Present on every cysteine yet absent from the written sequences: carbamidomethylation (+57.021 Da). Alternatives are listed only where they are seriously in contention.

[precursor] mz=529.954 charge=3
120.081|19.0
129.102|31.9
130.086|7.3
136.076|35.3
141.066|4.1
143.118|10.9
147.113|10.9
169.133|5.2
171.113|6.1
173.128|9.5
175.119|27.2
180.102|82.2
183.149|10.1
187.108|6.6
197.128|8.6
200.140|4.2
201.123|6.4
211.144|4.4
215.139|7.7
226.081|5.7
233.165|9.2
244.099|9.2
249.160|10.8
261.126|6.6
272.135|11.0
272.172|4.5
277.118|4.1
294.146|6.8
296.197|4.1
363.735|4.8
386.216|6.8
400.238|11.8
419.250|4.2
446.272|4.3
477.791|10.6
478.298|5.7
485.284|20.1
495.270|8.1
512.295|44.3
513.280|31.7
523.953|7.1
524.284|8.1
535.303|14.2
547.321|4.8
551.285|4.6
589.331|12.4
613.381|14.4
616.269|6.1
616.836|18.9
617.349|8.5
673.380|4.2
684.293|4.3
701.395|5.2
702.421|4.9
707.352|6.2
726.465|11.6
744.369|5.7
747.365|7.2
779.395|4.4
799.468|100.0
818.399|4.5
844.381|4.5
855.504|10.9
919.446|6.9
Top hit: QNIYDVELKVNPR
Estimated probability: 99%
Modified residues: none | Molecular formula: C70H114N20O22 | Monoisotopic mass: 1586.8417 Da | Share of listed intensity explained: 27% | Precursor neutral mass: 1586.840 Da | Stretches of unproven order: Q1-N2
Peak annotations: 136.076 is Y immonium, 175.119 is y1, 226.081 is b2-NH3, 272.172 is y2, 363.735 is y6^2, 386.216 is y3, 419.250 is y7-H2O^2, 477.791 is y8^2, 485.284 is y4, 523.953 is parent-H2O^3, 524.284 is parent-NH3^3, 535.303 is y9^2, 613.381 is y5, 616.269 is b5-H2O, 616.836 is y10^2, 673.380 is y11^2, 726.465 is y6, 844.381 is b7-H2O, 855.504 is y7

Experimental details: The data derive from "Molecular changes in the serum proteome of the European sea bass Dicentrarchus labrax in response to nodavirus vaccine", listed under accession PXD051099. The sample originates from Dicentrarchus labrax. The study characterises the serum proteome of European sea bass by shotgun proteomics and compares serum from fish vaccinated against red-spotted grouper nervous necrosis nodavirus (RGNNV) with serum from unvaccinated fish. Sample conditions: material: blood serum. Enzyme: trypsin. The instrument in this experiment was Orbitrap Exploris 480.